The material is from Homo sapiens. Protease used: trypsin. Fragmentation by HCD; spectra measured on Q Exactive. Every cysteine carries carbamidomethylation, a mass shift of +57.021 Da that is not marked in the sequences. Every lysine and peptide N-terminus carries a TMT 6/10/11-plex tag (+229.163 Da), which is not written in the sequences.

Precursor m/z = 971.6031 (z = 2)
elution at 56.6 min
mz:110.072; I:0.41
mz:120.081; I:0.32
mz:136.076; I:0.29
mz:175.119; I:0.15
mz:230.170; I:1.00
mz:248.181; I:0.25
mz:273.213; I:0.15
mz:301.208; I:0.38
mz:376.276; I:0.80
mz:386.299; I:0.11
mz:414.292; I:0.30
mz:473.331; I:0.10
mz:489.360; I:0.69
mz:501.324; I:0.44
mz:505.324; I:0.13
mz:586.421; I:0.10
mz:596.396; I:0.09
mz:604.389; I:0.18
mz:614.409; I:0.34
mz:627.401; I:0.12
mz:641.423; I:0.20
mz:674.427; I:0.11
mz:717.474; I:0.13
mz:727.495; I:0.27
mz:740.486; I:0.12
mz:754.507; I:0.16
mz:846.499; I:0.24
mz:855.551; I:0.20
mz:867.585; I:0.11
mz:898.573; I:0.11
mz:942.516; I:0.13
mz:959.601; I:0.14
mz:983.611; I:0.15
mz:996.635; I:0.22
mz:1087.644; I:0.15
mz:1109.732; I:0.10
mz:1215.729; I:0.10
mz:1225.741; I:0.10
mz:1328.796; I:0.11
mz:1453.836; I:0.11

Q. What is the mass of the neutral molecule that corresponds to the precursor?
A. The value is 1941.192 Da, the product of (m/z − 1.00728) and 2.

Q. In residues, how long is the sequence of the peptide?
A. Number of residues: 13.

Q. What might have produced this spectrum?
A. AISILQQIELDLK (0.99)

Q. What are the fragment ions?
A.
230.170,intact tag
273.213,a1
301.208,b1
376.276,y1
386.299,a2
414.292,b2
473.331,a3
489.360,y2
501.324,b3
596.396,b4-H2O
604.389,y3
614.409,b4
717.474,y4
727.495,b5
855.551,b6
959.601,y6
983.611,b7
1215.729,y8
1225.741,b9
1328.796,y9
1453.836,b11

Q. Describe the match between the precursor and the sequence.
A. Error in ppm: 0.0 (calculated m/z 971.6031).

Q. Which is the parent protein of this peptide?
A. Eukaryotic initiation factor 4A-I (EIF4A1, P60842), residues 87 to 99.

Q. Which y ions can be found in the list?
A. y1, y2, y3, y4, y6, y8 and y9.

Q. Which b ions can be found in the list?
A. b1, b2, b3, b4, b5, b6, b7, b9 and b11.